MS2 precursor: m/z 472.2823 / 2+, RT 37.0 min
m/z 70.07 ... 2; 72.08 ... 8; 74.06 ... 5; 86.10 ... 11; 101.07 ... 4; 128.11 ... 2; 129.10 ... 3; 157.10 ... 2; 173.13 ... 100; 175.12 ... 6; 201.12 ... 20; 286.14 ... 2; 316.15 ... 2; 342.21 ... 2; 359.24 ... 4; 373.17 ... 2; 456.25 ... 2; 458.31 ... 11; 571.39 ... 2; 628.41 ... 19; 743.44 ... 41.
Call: TVDGIVAIR (confidence 99%)
PTMs: none; Theoretical neutral mass: 942.5498 Da; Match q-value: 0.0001; Source protein: Putative methyl-accepting chemotaxis protein sll0041 (sll0041, Q55445); Residues: 801-809; Species: Synechocystis sp.; Neutral mass: 942.550 Da; Order not shown by the fragments: T1-V2, A7-I8
Fragment ions:
a2 173.13
y7 743.44
b2 201.12
y6 628.41
y4 458.31
imm(L/I) 86.10
imm(V) 72.08
y1 175.12
a1 74.06
y3 359.24
int. DGI 286.14
b4 373.17
b3 316.15
y3-NH3 342.21
y5 571.39

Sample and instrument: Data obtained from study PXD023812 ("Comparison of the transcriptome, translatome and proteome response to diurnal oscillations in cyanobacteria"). The biological material was derived from Synechocystis sp. PCC 6803 substr. GT-I. Conditions of this sample: strain: PCC 6803 substrain GT-I; material: cells; medium: BG-11; setting: turbidostat photobioreactor, artificial day-night light regime, 7% CO2. Proteins were digested with trypsin. Mass spectrometer Q Exactive HF, fragmentation HCD.